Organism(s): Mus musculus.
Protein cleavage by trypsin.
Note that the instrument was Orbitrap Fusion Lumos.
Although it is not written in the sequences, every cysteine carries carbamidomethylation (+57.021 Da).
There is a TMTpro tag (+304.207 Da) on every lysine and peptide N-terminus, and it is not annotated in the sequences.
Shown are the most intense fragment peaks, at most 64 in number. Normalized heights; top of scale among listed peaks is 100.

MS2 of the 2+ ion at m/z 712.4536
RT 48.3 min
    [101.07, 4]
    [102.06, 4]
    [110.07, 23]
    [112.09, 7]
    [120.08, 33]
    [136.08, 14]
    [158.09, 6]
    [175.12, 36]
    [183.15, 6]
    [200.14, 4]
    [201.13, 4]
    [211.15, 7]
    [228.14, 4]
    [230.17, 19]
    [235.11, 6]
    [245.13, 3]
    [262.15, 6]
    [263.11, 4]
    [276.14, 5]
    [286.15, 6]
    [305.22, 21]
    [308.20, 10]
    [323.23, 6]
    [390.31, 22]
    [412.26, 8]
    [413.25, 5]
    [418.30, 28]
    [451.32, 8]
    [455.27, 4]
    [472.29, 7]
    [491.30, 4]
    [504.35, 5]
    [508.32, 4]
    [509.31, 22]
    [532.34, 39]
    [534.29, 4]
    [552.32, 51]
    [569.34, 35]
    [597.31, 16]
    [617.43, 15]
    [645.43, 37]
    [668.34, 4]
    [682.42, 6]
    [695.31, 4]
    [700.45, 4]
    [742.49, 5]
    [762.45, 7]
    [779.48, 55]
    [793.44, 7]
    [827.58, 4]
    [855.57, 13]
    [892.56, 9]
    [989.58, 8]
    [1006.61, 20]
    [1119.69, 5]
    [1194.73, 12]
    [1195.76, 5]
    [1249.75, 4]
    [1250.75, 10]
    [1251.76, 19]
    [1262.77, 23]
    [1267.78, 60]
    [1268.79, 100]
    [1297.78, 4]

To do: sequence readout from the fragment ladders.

The precursor m/z of 712.4536 at charge 2+ translates to a neutral mass of 1422.893 Da.

Reading from the C-terminal end, the y series starts at water plus a proton (19.018):
y1 175.12: +156.10 = R
y2 262.15: +87.03 = S
y4 472.29: +210.14 = possibly L/I + P
y5 569.34: +97.05 = P
y6 682.42: +113.08 = L/I
y7 779.48: +97.06 = P
y8 892.56: +113.08 = L/I
y9 1006.61: +114.05 = N
Taking the last y ion from MH+ leaves 417.29 = L/I with the terminal +304.21

b ladder, starting at 1.007 for a proton, read from the N-terminus:
b1 418.30: +417.29 = L/I with the terminal +304.21
b2 532.34: +114.04 = N
b3 645.43: +113.09 = L/I
b4 742.49: +97.06 = P
b5 855.57: +113.08 = L/I

What the steps support is LNLPLP(210.14 Da)SR; they leave the rest open. Read L as L or I.

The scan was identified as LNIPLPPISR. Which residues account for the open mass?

- PI: calculated 210.137, observed 210.14
Calculated mass 1422.888 Da; observed 1422.893 Da.

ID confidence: 0.99
Peak annotations: 112.09 (imm(R-NH3)) | 158.09 (y1-NH3+) | 175.12 (y1+) | 183.15 (int. IP-CO) | 211.15 (int. IP) | 228.14 (int. NI) | 245.13 (y2-NH3+) | 262.15 (y2+) | 305.22 (whole tag) | 308.20 (int. PLP) | 390.31 (a1+) | 418.30 (b1+) | 455.27 (y4-NH3+) | 472.29 (y4+) | 504.35 (a2+) | 532.34 (b2+) | 552.32 (y5-NH3+) | 569.34 (y5+) | 617.43 (a3+) | 645.43 (b3+) | 682.42 (y6+) | 742.49 (b4+) | 762.45 (y7-NH3+) | 779.48 (y7+) | 855.57 (b5+) | 892.56 (y8+) | 989.58 (y9-NH3+) | 1006.61 (y9+)